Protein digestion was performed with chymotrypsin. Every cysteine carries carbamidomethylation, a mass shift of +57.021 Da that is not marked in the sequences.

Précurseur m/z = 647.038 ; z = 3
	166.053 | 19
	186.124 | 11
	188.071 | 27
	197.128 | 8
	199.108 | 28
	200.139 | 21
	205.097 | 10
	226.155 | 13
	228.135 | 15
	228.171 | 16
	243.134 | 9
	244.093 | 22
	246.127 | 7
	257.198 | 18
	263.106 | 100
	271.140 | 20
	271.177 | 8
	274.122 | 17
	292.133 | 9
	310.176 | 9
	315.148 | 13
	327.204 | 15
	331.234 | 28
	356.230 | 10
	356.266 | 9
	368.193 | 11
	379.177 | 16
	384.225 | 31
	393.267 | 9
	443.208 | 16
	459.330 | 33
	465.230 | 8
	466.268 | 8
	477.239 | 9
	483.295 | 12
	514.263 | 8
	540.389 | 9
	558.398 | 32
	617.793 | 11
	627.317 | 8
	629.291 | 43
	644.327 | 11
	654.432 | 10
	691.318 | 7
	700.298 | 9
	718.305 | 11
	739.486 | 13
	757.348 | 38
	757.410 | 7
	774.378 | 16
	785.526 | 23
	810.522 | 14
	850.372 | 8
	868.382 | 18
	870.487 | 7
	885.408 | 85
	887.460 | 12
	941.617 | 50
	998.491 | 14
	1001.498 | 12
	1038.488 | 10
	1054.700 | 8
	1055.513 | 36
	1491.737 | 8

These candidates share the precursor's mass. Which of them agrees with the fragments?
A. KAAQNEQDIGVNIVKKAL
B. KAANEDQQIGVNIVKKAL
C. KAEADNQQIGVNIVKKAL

Option B. Compare the matched b and y ions: 14 for A, 19 for B and 17 for C.

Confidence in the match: 0.99
Peak labels: 885.41 [b8], 941.62 [y9], 629.29 [b6], 757.35 [b7], 1055.51 [b10], 459.33 [y4], 558.40 [y5], 384.23 [IGVN internal], 331.23 [y3], 785.53 [y7], 244.09 [NE internal], 200.14 [b2], 271.14 [GVN internal], 257.20 [KK internal], 868.38 [b8-17], 228.17 [VK internal], 443.21 [b8(2+)], 379.18 [b7(2+)], 327.20 [VNI internal], 228.14 [NI internal], 998.49 [b9], 315.15 [b6(2+)], 368.19 [b4-17], 1038.49 [b10-17], 393.27 [y7(2+)], 356.27 [VKK internal], 1054.70 [y10], 514.26 [b5], 271.18 [b3], 870.49 [y16(2+)]